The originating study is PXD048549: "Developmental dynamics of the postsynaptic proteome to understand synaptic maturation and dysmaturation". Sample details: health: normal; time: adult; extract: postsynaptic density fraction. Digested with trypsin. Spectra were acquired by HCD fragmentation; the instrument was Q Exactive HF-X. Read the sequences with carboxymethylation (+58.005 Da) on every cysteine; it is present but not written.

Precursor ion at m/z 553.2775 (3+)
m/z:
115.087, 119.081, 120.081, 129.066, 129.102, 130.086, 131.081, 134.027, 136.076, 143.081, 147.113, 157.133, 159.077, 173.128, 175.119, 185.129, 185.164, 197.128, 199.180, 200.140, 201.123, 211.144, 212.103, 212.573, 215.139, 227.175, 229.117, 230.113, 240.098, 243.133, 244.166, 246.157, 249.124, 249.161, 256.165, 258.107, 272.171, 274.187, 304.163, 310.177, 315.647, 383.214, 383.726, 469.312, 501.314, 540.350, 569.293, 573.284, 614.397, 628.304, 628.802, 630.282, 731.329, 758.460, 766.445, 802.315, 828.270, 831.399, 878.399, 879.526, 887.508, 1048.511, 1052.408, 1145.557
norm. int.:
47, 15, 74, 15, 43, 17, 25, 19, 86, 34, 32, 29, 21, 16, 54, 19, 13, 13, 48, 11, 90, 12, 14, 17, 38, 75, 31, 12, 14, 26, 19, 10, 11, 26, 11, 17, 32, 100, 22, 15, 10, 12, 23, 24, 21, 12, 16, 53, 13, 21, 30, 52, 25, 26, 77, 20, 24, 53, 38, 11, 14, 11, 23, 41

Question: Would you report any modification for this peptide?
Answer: No, none.

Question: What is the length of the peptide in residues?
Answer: Length: 15 residues.

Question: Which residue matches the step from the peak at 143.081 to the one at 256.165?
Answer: The residue mass of leucine or isoleucine (L/I) is 113.084, which matches the gap of 113.084.

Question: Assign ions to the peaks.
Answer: y1 +K (147.113), y2 +P (244.166), y4 +TR (501.314), y5 +L (614.397), y7 +GS (758.460), y8 +E (887.508), y9 +C (1048.511), y10 +P (1145.557), y10^2 (573.284), b2 +AA (143.081), b3 +L (256.165), y1-H2O (129.102), y1-NH3 (130.086), y11-H2O^2 (628.304), y11-NH3^2 (628.802), a2 (115.087)

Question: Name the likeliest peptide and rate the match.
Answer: AALEQPCEGSLTRPK - 0.99

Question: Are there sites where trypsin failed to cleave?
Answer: No, none.

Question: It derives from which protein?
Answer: Complexin-2 (Cplx2, P84086, Mus musculus), residues 84 to 98; the same sequence is also encoded elsewhere (other genes: 1).